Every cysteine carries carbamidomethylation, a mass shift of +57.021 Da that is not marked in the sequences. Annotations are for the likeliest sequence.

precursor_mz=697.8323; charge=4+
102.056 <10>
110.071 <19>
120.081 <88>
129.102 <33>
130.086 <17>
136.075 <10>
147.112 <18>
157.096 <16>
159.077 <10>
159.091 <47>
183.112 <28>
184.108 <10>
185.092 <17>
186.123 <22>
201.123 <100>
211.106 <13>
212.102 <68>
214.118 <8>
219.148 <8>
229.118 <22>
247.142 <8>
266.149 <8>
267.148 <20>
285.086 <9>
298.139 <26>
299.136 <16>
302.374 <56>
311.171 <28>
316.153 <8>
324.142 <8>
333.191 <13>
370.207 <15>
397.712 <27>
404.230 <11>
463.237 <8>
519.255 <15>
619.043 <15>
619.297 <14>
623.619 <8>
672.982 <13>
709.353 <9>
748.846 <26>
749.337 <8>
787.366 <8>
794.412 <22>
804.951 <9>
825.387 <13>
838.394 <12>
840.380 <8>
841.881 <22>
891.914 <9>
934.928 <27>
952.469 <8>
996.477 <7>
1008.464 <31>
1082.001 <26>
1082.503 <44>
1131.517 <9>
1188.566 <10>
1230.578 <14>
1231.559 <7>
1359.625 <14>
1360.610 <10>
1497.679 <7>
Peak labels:
* 147.112 = y1 +K
* 333.191 = y2 +W
* 404.230 = y3 +A
* 519.255 = y4 +D
* 794.412 = y6 +FK
* 397.712 = y6^2+
* 996.477 = y8 +SD
* 1230.578 = y10 +FS
* 1359.625 = y11 +E
* 748.846 = y12^2+ +H
* 841.881 = y13^2+ +W
* 934.928 = y15^2+ +SV
* 623.619 = y15^3+
* 1008.464 = y16^2+ +F
* 1082.001 = y17^2+ +F
* 1188.566 = y19^2+ +NV
* 619.043 = y20^4+ +P
* 229.118 = b2 +EV
* 316.153 = b3 +S
* 129.102 = y1-18
* 130.086 = y1-17
* 211.106 = b2-18
* 298.139 = b3-18
* 102.056 = a1
* 201.123 = a2
* 157.096 = internal-SP-28
* 184.108 = internal-PN-28
* 185.092 = internal-SP
* 186.123 = internal-NV-28
* 212.102 = internal-PN
* 214.118 = internal-NV
* 219.148 = internal-VF-28
* 247.142 = internal-VF
* 299.136 = internal-SPN
* 311.171 = internal-PNV
* 324.142 = internal-WH
* 110.071 = H immonium
* 120.081 = F immonium
* 159.091 = W immonium
* 619.297 = y20^4+ 13C
* 749.337 = y12^2+ 13C
* 1082.503 = y17^2+ 13C
* 1360.610 = y11 13C
Suggested sequence: EVSPNVFFSVWHEFSSDFKDAWK (firm)
Modified residues: none
Chemical formula: C133H178N30O37
Calculated mass: 2787.2969 Da
Intensity explained: 78%
From protein: Formin-2 (Fmn2, Q9JL04)
Species: Mus musculus
Residues whose order the peaks leave open: E1-V2, N5-V6, S9-V10, F14-S15, S16-D17, F18-K19

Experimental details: Organisms in this study: Mus musculus and Rattus norvegicus. Conditions of this sample: material: brain membrane fraction; treatment: none (input membranes); method: Q Exactive HF-X, HCD top25. Enzyme used for proteolysis: trypsin. Fragmentation = HCD.